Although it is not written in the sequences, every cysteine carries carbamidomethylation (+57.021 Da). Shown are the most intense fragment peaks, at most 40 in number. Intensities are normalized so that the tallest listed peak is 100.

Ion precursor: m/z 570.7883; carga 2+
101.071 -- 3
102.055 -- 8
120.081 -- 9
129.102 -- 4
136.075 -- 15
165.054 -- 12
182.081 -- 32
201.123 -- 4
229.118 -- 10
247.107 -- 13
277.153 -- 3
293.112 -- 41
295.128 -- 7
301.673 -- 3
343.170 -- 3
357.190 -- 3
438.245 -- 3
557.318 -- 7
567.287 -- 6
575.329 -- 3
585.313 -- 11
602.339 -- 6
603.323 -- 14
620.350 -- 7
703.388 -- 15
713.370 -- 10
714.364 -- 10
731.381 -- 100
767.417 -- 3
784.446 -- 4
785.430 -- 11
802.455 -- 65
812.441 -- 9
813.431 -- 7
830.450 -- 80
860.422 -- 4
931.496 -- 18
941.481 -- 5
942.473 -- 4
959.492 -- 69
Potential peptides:
#1 EGRLFQVEY, probability 99%
Elemental formula: C52H77N13O16
Theoretical neutral mass: 1139.5611 Da
Mass error: +0.8 ppm
Share of listed intensity explained: 83%
Cleavages seen: 5 of 8
From protein: Proteasome subunit alpha type-5 (PSMA5, P28066)
Residues: 18-26
Order taken from the database: E1-R3, L4-F5
What each peak is:
182.081	y1 +Y
343.170	b3 +EGR
603.323	b5 +LF
731.381	b6 +Q
830.450	b7 +V
959.492	b8 +E
293.112	y2-H2O
438.245	b4-H2O
585.313	b5-H2O
713.370	b6-H2O
357.190	b6-H2O^2
812.441	b7-H2O
941.481	b8-H2O
942.473	b8-NH3
102.055	a1
575.329	a5
703.388	a6
802.455	a7
931.496	a8
201.123	internal VE-CO
229.118	internal VE
101.071	imm Q
120.081	imm F
136.075	imm Y

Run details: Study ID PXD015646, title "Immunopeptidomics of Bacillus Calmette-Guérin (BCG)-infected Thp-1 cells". The sample: organism: Homo sapiens infected with Mycobacterium bovis BCG; strain: THP-1; material: macrophage-like cells (PMA-differentiated); treatment: infection with BCG-GFP; extract: HLA class I-bound peptides (W6/32 immunoprecipitation); fraction: pooled odd HPLC fractions. Prep note: protease digestion skipped. The mass spectrometer was Orbitrap Fusion Lumos.